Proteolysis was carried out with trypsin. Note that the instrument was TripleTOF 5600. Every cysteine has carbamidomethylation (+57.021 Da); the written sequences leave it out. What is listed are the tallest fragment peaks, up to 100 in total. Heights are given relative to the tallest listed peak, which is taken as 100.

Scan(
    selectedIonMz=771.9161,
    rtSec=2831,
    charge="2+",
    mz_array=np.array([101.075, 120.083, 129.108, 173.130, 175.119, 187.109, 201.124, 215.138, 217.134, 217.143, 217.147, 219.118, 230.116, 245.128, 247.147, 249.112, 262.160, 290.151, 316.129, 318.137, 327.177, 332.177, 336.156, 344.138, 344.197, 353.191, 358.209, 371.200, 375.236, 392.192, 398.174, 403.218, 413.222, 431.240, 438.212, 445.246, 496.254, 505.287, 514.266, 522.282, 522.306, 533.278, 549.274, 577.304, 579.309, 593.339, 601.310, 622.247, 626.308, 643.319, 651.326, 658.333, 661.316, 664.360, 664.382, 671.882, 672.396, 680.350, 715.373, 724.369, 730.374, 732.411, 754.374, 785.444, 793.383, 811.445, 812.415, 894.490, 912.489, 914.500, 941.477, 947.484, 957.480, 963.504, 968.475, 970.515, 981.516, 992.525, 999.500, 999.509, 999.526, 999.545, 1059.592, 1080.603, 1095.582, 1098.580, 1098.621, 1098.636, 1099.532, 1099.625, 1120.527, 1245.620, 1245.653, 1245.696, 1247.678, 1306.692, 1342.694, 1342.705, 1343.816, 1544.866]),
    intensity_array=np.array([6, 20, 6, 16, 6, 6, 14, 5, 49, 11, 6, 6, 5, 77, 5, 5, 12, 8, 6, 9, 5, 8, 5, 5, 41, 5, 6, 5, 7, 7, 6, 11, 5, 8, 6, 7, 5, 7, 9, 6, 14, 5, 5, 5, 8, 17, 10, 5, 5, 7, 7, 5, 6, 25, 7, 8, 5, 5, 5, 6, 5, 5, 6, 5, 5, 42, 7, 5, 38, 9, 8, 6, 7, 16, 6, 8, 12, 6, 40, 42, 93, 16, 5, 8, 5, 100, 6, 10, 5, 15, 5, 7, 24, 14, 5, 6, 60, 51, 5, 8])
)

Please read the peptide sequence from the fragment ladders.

At charge 2+, a precursor m/z of 771.9161 gives a neutral mass of 1541.818 Da.

y series, reading in from the C-terminus, initial value water plus a proton (19.018):
y1 175.119: +156.101 = R
y3 375.236: +200.117 = a gap that could be L/I + S, or T + V
y4 522.306: +147.070 = F
y5 593.339: +71.033 = A
y6 664.382: +71.043 = A
y7 811.445: +147.063 = F
y8 912.489: +101.044 = T
y9 999.526: +87.037 = S
y10 1098.580: +99.054 = V
y11 1245.653: +147.073 = F
y12 1342.705: +97.052 = P
The last y ion falls 200.12 short of MH+, which corresponds to a gap that could be L/I + S, or T + V

From a start of one proton (1.007), the b ions read from the N-terminal end:
b2 201.124: +200.117 = a gap that could be L/I + S, or T + V
b4 445.246: +244.122 = a gap that could be F + P, or L/I + M

These steps get as far as [200.117 Da]PFVSTFAAF[200.117 Da]R, leaving the gaps open.

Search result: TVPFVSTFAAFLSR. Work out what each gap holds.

200.117 Da is TV, whose residues add up to 200.116.
200.117 Da is LS, whose residues add up to 200.116.
Total: 1541.824 Da calculated, 1541.818 Da from the precursor.

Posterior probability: 99%
Fragment assignments:
- y10, 1098.580
- y9, 999.526
- y2-17, 245.128
- y12, 1342.705
- y7, 811.445
- internal VPF, 344.197
- y8, 912.489
- y11, 1245.653
- imm F, 120.083
- y5, 593.339
- a2, 173.130
- b2, 201.124
- y4, 522.306
- y9-18, 981.516
- y10-18, 1080.603
- internal FAA, 290.151
- b4, 445.246
- y6, 664.382
- y3, 375.236
- y3-17, 358.209
- y1, 175.119
- internal VS, 187.109
- y8-18, 894.490
- internal STF, 336.156